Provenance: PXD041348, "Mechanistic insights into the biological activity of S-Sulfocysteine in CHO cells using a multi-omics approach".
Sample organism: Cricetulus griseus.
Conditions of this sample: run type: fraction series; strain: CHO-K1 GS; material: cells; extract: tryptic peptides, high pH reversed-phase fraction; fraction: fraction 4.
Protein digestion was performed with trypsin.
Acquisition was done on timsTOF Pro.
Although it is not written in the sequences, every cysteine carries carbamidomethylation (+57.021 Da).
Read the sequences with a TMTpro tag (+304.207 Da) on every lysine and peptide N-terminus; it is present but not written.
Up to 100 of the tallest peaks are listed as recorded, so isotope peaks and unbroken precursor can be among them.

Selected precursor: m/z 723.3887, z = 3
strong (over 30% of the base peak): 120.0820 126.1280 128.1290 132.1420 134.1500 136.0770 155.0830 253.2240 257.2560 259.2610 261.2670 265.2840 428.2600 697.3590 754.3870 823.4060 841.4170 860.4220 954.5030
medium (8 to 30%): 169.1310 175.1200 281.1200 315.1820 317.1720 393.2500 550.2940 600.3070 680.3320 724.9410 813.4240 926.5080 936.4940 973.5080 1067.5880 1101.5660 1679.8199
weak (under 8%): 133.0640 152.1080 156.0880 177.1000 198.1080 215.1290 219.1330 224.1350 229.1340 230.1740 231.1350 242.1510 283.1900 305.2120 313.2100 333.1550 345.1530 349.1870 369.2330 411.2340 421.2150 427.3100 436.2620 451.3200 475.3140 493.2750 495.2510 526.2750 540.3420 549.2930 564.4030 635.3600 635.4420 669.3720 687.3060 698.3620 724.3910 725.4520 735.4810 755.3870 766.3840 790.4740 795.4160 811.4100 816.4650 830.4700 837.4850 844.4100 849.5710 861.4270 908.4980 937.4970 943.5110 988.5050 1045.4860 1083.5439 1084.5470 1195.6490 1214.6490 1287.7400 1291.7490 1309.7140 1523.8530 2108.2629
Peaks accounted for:
697.36 → b4
841.42 → b6
132.14 → tag reporter
134.15 → tag reporter
120.08 → Imm-F
128.13 → tag reporter
126.13 → tag reporter
823.41 → b6-H2O
860.42 → y8
954.50 → b7
428.26 → y4
155.08 → int PG
136.08 → Imm-Y
754.39 → b5
175.12 → y1
973.51 → y9
550.29 → b3
1101.57 → y10
813.42 → a6
936.49 → b7-H2O
680.33 → y7-NH3
600.31 → y6
1067.59 → b8
926.51 → a7
1084.55 → y10-NH3
156.09 → int PG 13C
411.23 → y4-NH3
669.37 → a4
349.19 → y7++
861.43 → y8 13C
1214.65 → y11
1195.65 → b9
698.36 → b4 13C
1309.71 → y12-H2O
1083.54 → y10-H2O
242.15 → int IQ
493.28 → b2
937.50 → b7-H2O 13C
755.39 → b5 13C
305.21 → cleaved tag
Peptide call: MGGFGSIIQLYPGDGPVR
Probability: 0.99
Molecular formula: C92[13C]7H155N23[15N]2O27S | Theoretical neutral mass: 2167.1421 Da | Error: +1.0 ppm | Matched intensity: 56% | Bonds covered: 13 of 17 | Taxon: Cricetulus griseus